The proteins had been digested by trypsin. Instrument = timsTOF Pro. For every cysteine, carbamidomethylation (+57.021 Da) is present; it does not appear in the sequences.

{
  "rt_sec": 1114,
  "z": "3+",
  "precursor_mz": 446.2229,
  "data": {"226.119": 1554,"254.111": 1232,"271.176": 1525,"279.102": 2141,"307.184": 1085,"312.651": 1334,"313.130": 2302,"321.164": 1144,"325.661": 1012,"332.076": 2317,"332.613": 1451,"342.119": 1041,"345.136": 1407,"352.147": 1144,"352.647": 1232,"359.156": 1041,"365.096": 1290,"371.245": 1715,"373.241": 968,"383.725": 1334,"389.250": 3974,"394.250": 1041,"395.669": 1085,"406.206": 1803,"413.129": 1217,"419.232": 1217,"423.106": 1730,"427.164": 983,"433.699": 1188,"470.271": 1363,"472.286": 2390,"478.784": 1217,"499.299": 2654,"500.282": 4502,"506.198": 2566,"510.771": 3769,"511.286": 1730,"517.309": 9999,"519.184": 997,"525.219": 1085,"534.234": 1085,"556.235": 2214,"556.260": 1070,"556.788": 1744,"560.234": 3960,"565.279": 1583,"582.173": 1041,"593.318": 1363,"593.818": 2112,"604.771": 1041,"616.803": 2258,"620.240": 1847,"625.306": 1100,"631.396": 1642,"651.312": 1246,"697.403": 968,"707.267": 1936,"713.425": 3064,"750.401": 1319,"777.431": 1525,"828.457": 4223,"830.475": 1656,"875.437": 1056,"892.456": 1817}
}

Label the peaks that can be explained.
y4+ (517.309), y4-NH3+ (500.282), y7-CH4SO+ (828.457), y3+ (389.250), b6+ (560.234), y8++ (510.771), y4-H2O+ (499.299), y11-NH3++ (616.803), b7+ (707.267), y7+ (892.456), y3-H2O+ (371.245), y2-NH3+ (271.176), y6+ (777.431), b7-H2O++ (345.136), y11-CH4SO++ (593.318), y11++ (625.306), y5-NH3++ (307.184), y7-NH3+ (875.437), int(DKD) (359.156)

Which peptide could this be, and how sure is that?
SGGDKDM(ox)IQTLR
Match probability: 0.99

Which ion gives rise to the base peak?
Peak m/z 517.309 -> y4+: the last 4 residues (QTLR), charge 1+.